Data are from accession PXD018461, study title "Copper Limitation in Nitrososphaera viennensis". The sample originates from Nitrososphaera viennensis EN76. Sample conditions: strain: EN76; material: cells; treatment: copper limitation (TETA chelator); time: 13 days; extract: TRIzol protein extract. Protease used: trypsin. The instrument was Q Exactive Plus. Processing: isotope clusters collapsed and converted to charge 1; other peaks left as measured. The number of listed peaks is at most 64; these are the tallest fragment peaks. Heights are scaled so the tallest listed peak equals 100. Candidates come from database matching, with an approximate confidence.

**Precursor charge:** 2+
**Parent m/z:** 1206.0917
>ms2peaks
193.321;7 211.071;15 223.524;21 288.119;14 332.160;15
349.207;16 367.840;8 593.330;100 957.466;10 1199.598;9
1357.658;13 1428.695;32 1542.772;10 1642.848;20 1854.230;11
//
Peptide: TTFFNSATLASAEISNYPFTTK
Estimated confidence: highly likely, 90%
Competing matches: none close
Chemical formula: C110H163N25O36
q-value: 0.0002
Protein match: Putative GTP binding protein (NVIE_006170, A0A060HHK9)
Measured neutral mass: 2410.169 Da
Residues whose order the peaks leave open: T1-A7, T8-L9, S11-A12, E13-I14, S15-Y17, P18-F19, T20-K22
Ions assigned:
m/z 288.12: int(SAE)
m/z 332.16: b(3)-H2O
m/z 349.21: y(3)
m/z 593.33: y(5)
m/z 957.47: y(8)
m/z 1199.60: y(10)
m/z 1357.66: y(12)
m/z 1428.70: y(13)
m/z 1642.85: y(15)